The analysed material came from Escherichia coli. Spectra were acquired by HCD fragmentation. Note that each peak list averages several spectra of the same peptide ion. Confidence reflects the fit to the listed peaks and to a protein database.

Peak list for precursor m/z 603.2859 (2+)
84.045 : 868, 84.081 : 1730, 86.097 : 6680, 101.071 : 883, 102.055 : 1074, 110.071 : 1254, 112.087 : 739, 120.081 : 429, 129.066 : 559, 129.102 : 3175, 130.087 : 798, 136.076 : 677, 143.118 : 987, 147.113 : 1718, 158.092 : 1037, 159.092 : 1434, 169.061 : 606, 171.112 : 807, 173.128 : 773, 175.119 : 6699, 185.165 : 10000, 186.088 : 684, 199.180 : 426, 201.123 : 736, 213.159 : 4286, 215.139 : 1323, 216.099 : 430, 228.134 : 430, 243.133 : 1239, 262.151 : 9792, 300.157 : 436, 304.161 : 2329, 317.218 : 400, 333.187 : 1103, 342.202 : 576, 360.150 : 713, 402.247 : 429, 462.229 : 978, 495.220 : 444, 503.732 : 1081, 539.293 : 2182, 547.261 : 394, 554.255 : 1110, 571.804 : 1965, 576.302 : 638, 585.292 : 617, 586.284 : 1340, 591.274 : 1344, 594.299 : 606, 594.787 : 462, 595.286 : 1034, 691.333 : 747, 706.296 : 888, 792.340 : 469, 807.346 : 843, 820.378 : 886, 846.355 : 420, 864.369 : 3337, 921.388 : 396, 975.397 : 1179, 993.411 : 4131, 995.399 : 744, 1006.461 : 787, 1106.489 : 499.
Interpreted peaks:
175.119	y1 +R
333.187	y3 +SA
462.229	y4 +E
591.274	y5 +E
706.296	y6 +D
807.346	y7 +T
864.369	y8 +G
993.411	y9 +E
1106.489	y10 +L
213.159	b2 +VL
342.202	b3 +E
158.092	y1-NH3
846.355	y8-H2O
975.397	y9-H2O
185.165	a2
215.139	internal LE-CO
243.133	internal LE
300.157	internal LEG
84.045	immonium E-H2O
86.097	immonium L/I
102.055	immonium E
112.087	immonium R-NH3
Assignment: VLEGTDEESAR
Confidence in the match: confident
Alternative assignments: none found
Modified residues: none; Molecular formula: C48H80N14O22; Matched intensity: 51%; Cleavages seen: 9 of 10; Order not shown by the fragments: S9-A10